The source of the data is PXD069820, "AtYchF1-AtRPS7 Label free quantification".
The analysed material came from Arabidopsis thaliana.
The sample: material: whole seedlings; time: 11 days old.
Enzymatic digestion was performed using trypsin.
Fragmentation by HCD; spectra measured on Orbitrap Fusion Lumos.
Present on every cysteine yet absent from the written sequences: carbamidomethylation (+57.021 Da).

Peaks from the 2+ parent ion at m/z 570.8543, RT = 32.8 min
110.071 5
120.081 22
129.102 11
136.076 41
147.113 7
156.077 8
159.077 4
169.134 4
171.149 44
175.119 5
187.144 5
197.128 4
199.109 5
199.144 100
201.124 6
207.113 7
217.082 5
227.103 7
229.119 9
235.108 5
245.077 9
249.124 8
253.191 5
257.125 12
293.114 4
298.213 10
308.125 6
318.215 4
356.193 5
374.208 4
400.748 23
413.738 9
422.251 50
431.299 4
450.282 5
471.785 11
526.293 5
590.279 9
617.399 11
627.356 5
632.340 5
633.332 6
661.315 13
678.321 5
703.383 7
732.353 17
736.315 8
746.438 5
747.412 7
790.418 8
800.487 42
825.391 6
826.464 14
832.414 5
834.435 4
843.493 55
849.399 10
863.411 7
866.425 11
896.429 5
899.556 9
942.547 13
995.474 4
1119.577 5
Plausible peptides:
1. VVVPESVLK[Carbamyl]K: strong, 90%
Modified residues: carbamylation on K9 | Formula: C52H93N13O15 | Monoisotopic mass: 1139.6914 Da | Mass error: +2.3 ppm | Explained intensity: 47% | Bonds covered: 7 of 9
Ions assigned:
* 129.102 = y1-H2O
* 147.113 = y1
* 169.134 = internal-VP-CO
* 171.149 = a2
* 197.128 = internal-VP
* 199.109 = internal-PE-CO
* 199.144 = b2
* 217.082 = internal-ES
* 227.103 = internal-PE
* 298.213 = b3
* 318.215 = y2
* 413.738 = y7-NH3 2+
* 422.251 = y7 2+
* 431.299 = y3
* 471.785 = y8 2+
* 617.399 = y5
* 746.438 = y6
* 826.464 = y7-NH3
* 843.493 = y7